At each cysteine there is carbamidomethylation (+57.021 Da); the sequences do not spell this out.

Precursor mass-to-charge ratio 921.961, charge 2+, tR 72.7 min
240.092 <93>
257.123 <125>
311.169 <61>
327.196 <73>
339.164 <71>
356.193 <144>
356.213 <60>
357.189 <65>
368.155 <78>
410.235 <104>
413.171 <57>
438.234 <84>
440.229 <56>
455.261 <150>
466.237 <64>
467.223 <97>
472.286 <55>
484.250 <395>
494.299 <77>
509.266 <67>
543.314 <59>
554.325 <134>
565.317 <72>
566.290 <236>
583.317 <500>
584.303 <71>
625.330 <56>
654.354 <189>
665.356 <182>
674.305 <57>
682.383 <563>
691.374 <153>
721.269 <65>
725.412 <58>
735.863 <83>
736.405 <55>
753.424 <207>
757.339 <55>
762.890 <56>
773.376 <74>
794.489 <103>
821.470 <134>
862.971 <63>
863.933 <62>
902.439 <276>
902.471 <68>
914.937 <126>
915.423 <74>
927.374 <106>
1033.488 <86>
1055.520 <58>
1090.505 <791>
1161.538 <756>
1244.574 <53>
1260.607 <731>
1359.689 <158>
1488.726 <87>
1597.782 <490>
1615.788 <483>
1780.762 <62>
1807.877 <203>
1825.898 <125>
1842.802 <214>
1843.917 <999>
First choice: VQQQVVAGMNYMFTVK
How sure: confident, 99%
Chemical formula: C82H131N21O23S2
Monoisotopic mass: 1841.9168 Da
Backbone bonds with an ion: 11 of 15
Precursor neutral mass: 1841.907 Da
Labelled peaks: {"1090.505": "y9", "1161.538": "y10", "1260.607": "y11", "682.383": "b6", "583.317": "b5", "1615.788": "y14", "484.250": "b4", "902.439": "y7", "566.290": "b5-NH3", "753.424": "b7", "665.356": "b6-NH3", "1359.689": "y12", "455.261": "int QQVV", "356.193": "b3", "257.123": "int QQ", "467.223": "b4-NH3", "1033.488": "y8", "735.863": "y13-NH3++", "494.299": "y4", "565.317": "b5-H2O", "339.164": "b3-NH3", "466.237": "b4-H2O", "863.933": "y15-NH3++", "1055.520": "b10", "625.330": "y5", "736.405": "b7-NH3"}

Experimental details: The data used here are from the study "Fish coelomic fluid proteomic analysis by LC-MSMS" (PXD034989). Protease: trypsin. What were the spectra measured on? timsTOF Pro.